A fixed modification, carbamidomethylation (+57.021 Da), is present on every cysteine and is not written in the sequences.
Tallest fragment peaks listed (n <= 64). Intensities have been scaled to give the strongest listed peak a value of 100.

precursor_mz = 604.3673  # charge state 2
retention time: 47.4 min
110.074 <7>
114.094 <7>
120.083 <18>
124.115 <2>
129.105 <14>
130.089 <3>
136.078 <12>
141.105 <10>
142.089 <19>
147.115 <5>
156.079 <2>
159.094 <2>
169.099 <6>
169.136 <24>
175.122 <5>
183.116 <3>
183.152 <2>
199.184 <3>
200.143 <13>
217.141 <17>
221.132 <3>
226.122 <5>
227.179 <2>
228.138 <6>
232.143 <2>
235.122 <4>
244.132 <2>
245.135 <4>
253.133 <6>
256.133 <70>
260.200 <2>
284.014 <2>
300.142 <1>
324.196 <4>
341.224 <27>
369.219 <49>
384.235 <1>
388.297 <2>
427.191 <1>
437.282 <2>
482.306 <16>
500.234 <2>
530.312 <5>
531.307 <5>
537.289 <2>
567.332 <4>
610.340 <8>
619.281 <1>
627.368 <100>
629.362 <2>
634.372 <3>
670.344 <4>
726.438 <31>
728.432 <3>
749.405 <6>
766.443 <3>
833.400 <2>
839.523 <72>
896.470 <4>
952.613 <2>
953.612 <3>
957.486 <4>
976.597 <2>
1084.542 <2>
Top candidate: (ac)-VNILVPGAGLGR [confident]
Elemental formula: C54H94N16O15 | Bonds covered: 8 of 11 | From protein: Carnosine N-methyltransferase (CARNMT1, Q8N4J0) | Residues: 202-213 | Measured neutral mass: 1206.720 Da | Order not shown by the fragments: G7-L10
What each peak is:
175.122 y1
232.143 y2
530.312 y6
627.368 y7
726.438 y8
839.523 y9
952.613 y10
142.089 b1
256.133 b2
369.219 b3
482.306 b4
976.597 b10
610.340 y7-NH3
114.094 a1
228.138 a2
341.224 a3
199.184 internal IL-CO
226.122 internal PGA
227.179 internal IL

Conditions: Sample organism: Homo sapiens. The enzyme used for digestion was trypsin. Fragmentation type: HCD.